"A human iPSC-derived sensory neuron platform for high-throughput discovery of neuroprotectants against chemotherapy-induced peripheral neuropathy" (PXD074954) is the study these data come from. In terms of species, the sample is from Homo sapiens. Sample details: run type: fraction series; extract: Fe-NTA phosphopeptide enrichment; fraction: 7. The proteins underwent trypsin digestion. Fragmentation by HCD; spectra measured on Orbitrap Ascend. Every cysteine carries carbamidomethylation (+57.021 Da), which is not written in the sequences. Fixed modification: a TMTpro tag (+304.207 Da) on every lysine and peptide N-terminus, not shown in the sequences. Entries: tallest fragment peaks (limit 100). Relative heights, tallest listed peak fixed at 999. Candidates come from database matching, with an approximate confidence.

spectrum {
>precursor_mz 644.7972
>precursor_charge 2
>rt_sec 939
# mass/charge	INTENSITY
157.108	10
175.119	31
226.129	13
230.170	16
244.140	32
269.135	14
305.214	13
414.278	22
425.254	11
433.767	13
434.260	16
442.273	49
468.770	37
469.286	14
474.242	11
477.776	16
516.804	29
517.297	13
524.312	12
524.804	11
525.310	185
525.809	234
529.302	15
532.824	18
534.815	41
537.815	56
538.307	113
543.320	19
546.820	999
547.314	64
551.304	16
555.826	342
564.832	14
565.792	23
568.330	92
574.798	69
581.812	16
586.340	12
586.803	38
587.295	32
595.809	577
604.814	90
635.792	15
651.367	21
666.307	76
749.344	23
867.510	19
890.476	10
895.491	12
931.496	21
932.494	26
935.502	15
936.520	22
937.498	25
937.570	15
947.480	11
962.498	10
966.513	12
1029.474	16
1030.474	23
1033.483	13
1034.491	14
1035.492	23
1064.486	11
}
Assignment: HT[Phospho]PARS[Phospho]R [99%]
Modified residues: phosphorylation on T2 and phosphorylation on S6 | Molecular formula: C41[13C]7H84N16[15N]2O19P2 | Calculated monoisotopic mass: 1287.5811 Da | Cleavages seen: 4 of 6 | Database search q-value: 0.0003 | Source protein: Transformer-2 protein homolog beta (TRA2B, P62995) | Residues: 32-38 | Observed mass: 1287.580 Da
Peaks accounted for:
175.12 y1+
666.31 y5+
442.27 b1+
947.48 b5+
474.24 b5++
157.11 y1-H2O+
244.14 y2-H3PO4+
568.33 y5-H3PO4+
749.34 y6-H3PO4+
525.31 b2-H3PO4+
425.25 b5-H3PO4++
414.28 a1+
595.81 precursor-H3PO4++
635.79 precursor-H2O++
305.21 tag ion